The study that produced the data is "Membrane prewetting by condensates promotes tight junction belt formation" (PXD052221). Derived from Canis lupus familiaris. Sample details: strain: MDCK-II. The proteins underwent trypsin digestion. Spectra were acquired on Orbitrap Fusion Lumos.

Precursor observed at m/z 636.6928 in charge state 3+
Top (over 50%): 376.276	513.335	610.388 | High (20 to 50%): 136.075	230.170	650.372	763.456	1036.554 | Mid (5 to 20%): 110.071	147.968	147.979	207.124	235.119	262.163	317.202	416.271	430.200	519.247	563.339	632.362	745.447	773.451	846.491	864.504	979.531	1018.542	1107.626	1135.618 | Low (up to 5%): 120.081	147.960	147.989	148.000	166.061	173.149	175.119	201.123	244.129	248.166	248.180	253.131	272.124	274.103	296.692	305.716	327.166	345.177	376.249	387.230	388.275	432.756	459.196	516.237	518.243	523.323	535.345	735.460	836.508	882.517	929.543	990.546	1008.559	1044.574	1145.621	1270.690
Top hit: (+229.16)-SVFSLTN(+0.98)GVYPHK(+229.16)
Match confidence: very strong, 99%
PTMs: a TMT 6/10/11-plex tag on the N-terminus, deamidation on N7 and a TMT 6/10/11-plex tag on K13; Elemental formula: C83[13C]8H140N18[15N]2O24; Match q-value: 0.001; Order taken from the database: none
Ions assigned: Imm-H (110.071) | Imm-F (120.081) | Imm-Y (136.075) | internal SL (201.123) | internal PH-CO (207.124) | cleaved tag (230.170) | internal PH (235.119) | internal N(+0.98)GV (272.124) | internal TN(+0.98)G (274.103) | b_1 (317.202) | y_1 (376.276) | y_4²⁺ (387.230) | a_2 (388.275) | b_2 (416.271) | y_2 (513.335) | a_3 (535.345) | b_3 (563.339) | y_3 (610.388) | b_4-H2O (632.362) | b_4 (650.372) | a_5 (735.460) | b_5-H2O (745.447) | b_5 (763.456) | y_4 (773.451) | a_6 (836.508) | b_6-H2O (846.491) | b_6 (864.504) | y_6 (929.543) | b_7 (979.531) | a_8 (1008.559) | b_8-H2O (1018.542) | b_8 (1036.554) | y_7 (1044.574) | a_9 (1107.626) | b_9 (1135.618) | y_8 (1145.621)